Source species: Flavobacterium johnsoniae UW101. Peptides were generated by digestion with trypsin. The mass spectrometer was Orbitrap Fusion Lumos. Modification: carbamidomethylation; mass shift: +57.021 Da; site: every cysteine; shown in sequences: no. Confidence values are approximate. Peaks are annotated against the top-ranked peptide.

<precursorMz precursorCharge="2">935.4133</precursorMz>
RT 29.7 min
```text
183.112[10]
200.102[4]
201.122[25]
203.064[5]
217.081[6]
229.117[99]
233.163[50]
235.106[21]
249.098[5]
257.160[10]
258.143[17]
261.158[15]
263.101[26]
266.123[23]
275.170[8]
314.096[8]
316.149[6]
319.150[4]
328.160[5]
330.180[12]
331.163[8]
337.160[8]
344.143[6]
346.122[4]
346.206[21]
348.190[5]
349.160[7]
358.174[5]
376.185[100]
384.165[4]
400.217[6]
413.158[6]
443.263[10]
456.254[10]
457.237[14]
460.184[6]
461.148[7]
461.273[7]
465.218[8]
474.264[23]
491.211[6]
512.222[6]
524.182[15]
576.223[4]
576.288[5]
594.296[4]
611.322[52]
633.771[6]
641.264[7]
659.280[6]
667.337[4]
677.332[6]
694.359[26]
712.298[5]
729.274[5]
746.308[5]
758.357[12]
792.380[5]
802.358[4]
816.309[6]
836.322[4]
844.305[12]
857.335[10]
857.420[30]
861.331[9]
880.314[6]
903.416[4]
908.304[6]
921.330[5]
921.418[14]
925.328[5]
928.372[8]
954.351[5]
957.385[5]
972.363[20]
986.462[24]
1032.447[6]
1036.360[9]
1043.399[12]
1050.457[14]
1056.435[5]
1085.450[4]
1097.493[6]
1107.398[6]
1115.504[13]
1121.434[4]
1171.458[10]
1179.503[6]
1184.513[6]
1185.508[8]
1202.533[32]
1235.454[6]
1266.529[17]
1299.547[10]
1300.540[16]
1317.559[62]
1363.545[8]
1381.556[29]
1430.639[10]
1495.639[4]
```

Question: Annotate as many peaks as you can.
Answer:
| m/z | ion |
|---|---|
| 275.170 | y2 |
| 346.206 | y3 |
| 474.264 | y4 |
| 611.322 | y5 |
| 758.357 | y6 |
| 921.418 | y7 |
| 1050.457 | y8 |
| 1179.503 | y9 |
| 1266.529 | y10 |
| 633.771 | y10++ |
| 1381.556 | y11 |
| 229.117 | b2 |
| 376.185 | b3 |
| 257.160 | y2-H2O |
| 258.143 | y2-NH3 |
| 456.254 | y4-H2O |
| 457.237 | y4-NH3 |
| 594.296 | y5-NH3 |
| 694.359 | y6-CH4SO |
| 857.420 | y7-CH4SO |
| 986.462 | y8-CH4SO |
| 1032.447 | y8-H2O |
| 1115.504 | y9-CH4SO |
| 1202.533 | y10-CH4SO |
| 1317.559 | y11-CH4SO |
| 1363.545 | y11-H2O |
| 1430.639 | y12-CH4SO |
| 358.174 | b3-H2O |
| 802.358 | b7-H2O |
| 201.122 | a2 |
| 348.190 | a3 |
| 903.416 | parent-CH4SO++ |
| 316.149 | int(IDS) |
| 328.160 | int(QAQ) |
| 337.160 | int(HQA) |
| 346.122 | int(SEE) |
| 413.158 | int(M[+15.9949]HQ) |
| 461.148 | int(DSEE) |
| 465.218 | int(HQAQ) |
| 491.211 | int(DFID) |
| 576.223 | int(YM[+15.9949]HQ) |

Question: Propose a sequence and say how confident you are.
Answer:
- LDFIDSEEYM[+15.9949]HQAQK - 99%

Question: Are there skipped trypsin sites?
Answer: No missed sites.

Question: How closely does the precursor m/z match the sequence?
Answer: m/z (calc) = 935.4198; error = -7.0 ppm.

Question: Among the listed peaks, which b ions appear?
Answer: b2 and b3.

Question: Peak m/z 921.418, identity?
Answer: The ion y7 gives the peak at m/z 921.418; it corresponds to the last 7 residues (YMHQAQK), charge 1+.